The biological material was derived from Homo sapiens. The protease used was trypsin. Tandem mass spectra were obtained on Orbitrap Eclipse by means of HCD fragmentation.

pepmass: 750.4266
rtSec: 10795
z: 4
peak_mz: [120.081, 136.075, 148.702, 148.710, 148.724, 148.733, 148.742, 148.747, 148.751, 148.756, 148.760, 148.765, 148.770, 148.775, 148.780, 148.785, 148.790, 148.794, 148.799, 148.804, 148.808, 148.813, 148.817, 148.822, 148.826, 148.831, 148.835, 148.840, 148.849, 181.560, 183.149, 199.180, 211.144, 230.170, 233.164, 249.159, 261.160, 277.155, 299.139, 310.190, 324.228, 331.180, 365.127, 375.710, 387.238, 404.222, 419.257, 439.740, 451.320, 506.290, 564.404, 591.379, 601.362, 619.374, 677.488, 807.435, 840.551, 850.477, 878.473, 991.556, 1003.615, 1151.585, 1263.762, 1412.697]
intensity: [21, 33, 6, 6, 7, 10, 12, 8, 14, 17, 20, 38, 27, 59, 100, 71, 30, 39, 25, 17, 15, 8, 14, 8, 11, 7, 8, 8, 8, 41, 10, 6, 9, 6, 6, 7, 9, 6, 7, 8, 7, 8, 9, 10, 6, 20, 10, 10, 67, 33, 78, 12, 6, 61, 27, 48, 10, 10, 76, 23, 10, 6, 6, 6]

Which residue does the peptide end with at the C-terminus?
Lysine (K)

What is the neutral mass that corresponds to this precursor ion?
2997.677 Da, i.e. (m/z − 1.00728) × 4.

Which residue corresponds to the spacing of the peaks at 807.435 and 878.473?
Observed difference: 71.038. Matching residue: alanine (A). Residue mass: 71.037.

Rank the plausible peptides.
[+304.2071]-NSLMGALC[+57.0215]GFGPLIFIYYIIK[+304.2071] [99%]

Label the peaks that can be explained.
imm(F) (120.081), imm(Y) (136.075), internal PL-CO (183.149), internal PL (211.144), internal IF-CO (233.164), internal IY-CO (249.159), internal IF (261.160), internal IY (277.155), internal PLI (324.228), internal C[+57.0215]GF (365.127), b1 (419.257), y1 (451.320), b2 (506.290), y2 (564.404), a3 (591.379), b3-H2O (601.362), b3 (619.374), y3 (677.488), b5 (807.435), y4 (840.551), a6 (850.477), b6 (878.473), b7 (991.556), y5 (1003.615), b8 (1151.585), y7 (1263.762), b11 (1412.697)